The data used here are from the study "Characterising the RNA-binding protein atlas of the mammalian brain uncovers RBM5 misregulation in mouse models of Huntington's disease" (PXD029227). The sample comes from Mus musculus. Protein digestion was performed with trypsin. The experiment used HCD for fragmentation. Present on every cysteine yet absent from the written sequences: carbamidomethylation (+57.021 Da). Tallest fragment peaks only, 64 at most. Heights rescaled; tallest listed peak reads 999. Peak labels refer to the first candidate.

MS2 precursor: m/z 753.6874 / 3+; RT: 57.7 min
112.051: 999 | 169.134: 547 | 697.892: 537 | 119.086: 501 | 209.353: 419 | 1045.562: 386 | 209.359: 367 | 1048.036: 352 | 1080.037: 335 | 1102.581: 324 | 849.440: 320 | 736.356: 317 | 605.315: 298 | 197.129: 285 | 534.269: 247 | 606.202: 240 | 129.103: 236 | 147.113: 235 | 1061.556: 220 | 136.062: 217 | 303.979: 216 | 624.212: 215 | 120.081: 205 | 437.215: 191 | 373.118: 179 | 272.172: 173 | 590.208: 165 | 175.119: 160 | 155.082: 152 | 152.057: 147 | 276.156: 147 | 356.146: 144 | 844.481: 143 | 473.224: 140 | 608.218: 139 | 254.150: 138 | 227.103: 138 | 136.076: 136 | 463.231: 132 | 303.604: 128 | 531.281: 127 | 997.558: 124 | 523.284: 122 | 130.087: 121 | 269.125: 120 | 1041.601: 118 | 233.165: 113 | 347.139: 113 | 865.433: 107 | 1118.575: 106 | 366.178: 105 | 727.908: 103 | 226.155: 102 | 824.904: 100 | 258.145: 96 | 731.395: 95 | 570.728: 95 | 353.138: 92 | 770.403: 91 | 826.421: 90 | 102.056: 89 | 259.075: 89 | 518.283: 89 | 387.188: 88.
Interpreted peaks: y1 +K 147.113 | y2 +E 276.156 | y4 +LE 518.283 | y5 +S 605.315 | y6 +M 736.356 | y7 +I 849.440 | y9 +PV 1045.562 | y9++ 523.284 | y10 +G 1102.581 | b5 624.212 | y1-H2O 129.103 | y1-NH3 130.087 | y2-H2O 258.145 | y3-H2O 387.188 | b2-NH3 259.075 | b3-NH3 373.118 | b5-H2O 606.202 | int. GPV 254.150 | int. PGN 269.125 | int. PPGN 366.178 | int. PPGNA 437.215 | int. PPPGN 463.231 | int. PPPGNA 534.269 | imm E 102.056
Top candidate: QM[Oxidation]NM[Oxidation]SPPPGNAGPVIMSLEEK
Probability correct: 80%
Other possibilities: QM[Oxidation]NMSPPPGNAGPVIM[Oxidation]SLEEK (prob. 5%); something unlisted (prob. 15%)
Same sequence; the site is what is uncertain.
Neutral mass: 2258.040 Da